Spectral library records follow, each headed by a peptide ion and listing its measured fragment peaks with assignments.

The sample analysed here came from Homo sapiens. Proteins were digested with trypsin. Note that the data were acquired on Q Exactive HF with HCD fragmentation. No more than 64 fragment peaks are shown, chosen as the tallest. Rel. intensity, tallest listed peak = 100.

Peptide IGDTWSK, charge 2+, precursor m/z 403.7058
```
288.203;100
86.096;49 (immonium L/I)
175.119;30
201.124;11
693.319;10 (y(6))
158.093;7
159.092;6 (immonium W)
234.144;5 (y(2))
70.065;5
229.119;5
386.202;4
271.175;4
120.081;3
521.272;3 (y(4))
69.070;3
136.076;2
636.301;2 (y(5))
129.103;2 (y(1)-H2O)
147.113;2 (y(1))
368.191;1
112.087;1
72.081;1
115.087;1
171.112;1 (b(2))
```
Assignment confidence: 0.99

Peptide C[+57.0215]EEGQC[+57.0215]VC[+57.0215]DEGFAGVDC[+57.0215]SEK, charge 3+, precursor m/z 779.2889
```
794.335;100 (y(7))
865.370;73 (y(8))
638.246;45 (y(5))
523.218;33 (y(4))
1069.467;31 (y(10))
276.066;21 (internal-C[+57.0215]D)
290.081;17 (b(2))
764.236;17 (b(6))
604.204;15 (b(5))
682.340;15
363.187;14 (y(3))
1012.439;14 (y(9))
737.309;13 (y(6))
302.099;13 (internal-DEG)
673.223;13
405.106;12 (internal-C[+57.0215]DE)
863.300;12 (b(7))
746.257;11
245.076;11 (internal-DE)
837.410;11
419.122;11 (b(3))
738.321;8
728.260;6
1313.530;6 (y(12))
297.121;6 (internal-EGQ-H2O)
462.129;6 (internal-C[+57.0215]DEG)
185.056;5
232.112;5 (internal-C[+57.0215]V-CO)
586.336;5
432.157;5 (internal-GVDC[+57.0215])
1324.442;5
698.231;5
747.209;5 (b(6)-NH3)
171.077;5
315.129;5 (internal-EGQ)
621.223;5 (y(5)-NH3)
260.105;4 (internal-C[+57.0215]V)
1185.636;4
680.224;4
302.606;4
248.070;4 (internal-C[+57.0215]S)
493.168;4
1473.560;4 (y(13))
186.087;4 (internal-GQ)
1023.332;4 (b(8))
838.428;4
199.072;4
219.112;4 (internal-FA)
311.118;4 (y(5)-NH3^2)
258.144;4 (y(2)-H2O)
177.102;4 (internal-GF-CO)
262.085;4 (a(2))
161.093;4
272.125;3 (internal-GVD)
205.098;3 (internal-GF)
243.134;3
563.202;3
169.060;3
175.120;3
587.180;3 (b(5)-NH3)
168.077;3
```
Assignment confidence: 0.99

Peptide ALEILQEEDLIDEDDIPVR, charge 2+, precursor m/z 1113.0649
```
217.137;100
314.171;98 (b(3))
371.240;94 (y(3))
1557.728;78 (y(13))
958.446;76 (y(8))
833.491;66
486.304;65
484.325;63 (y(4))
185.129;62 (b(2))
427.256;57 (b(4))
1428.683;56 (y(12))
1798.877;52 (y(15))
1071.531;51 (y(9))
723.381;48
1299.646;46 (y(11))
204.087;46
1668.761;46 (y(14)-NH3)
1184.617;45 (y(10))
966.466;42
1685.788;42 (y(14))
1337.702;39
843.422;37 (y(7))
1336.707;36
599.368;33
175.119;33 (y(1))
157.134;32 (a(2))
946.577;31
1207.661;30
2111.044;27
1090.634;26
243.134;25 (internal-LE)
172.116;25
2011.974;24
855.402;24
168.065;24
746.460;23
895.425;23
245.132;23
1881.955;23
159.092;22
1166.586;20
1539.730;19 (y(13)-H2O)
540.340;18 (b(5))
930.466;18
355.196;18
1667.778;17 (y(14)-H2O)
186.075;17
2010.987;17
714.380;16 (y(6))
399.260;16 (a(4))
1163.600;16
242.150;15 (internal-LQ)
284.124;15
1033.607;15
215.138;14 (internal-LE-CO)
755.375;14
2110.061;13
232.141;13
366.141;13
356.218;13 (internal-LEI)
1065.546;13
1279.680;12
1449.756;12
1041.500;12
```
Assignment confidence: 0.99

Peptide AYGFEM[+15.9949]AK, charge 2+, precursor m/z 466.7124
```
136.076;100 (immonium Y)
207.113;68 (a(2))
86.096;62
72.081;39
70.065;38
634.319;36 (y(6)-CH4SO)
175.119;33
120.081;31 (immonium F)
698.317;27 (y(6))
129.102;22 (y(1)-H2O)
84.081;18 (immonium K-NH3)
458.754;14
532.287;14
74.060;11
402.247;11
147.113;10 (y(1))
110.072;10
235.108;10 (b(2))
102.055;10 (immonium E)
158.092;9
363.026;9
84.044;9 (immonium E-H2O)
112.087;7
199.181;7
318.124;7
646.333;7
177.102;7
365.184;7 (y(3))
155.081;7
494.229;7 (y(4))
301.187;6 (y(3)-CH4SO)
104.053;6 (immonium M)
334.140;6 (internal-GFE)
706.304;6
183.149;6
130.086;6 (y(1)-NH3)
777.422;5
127.087;5
205.097;5
115.086;5
445.258;5
173.129;5
143.118;5
444.755;5
201.124;5 (y(2)-NH3)
101.071;3
116.071;3
731.423;3
641.301;3 (y(5))
218.150;3 (y(2))
303.557;3
363.226;3
488.215;3
361.027;3
87.055;3
88.039;3
686.370;3
129.066;2
430.230;2 (y(4)-CH4SO)
133.043;2
292.130;2 (b(3))
216.099;2
211.144;2
288.203;2
```
Assignment confidence: 0.99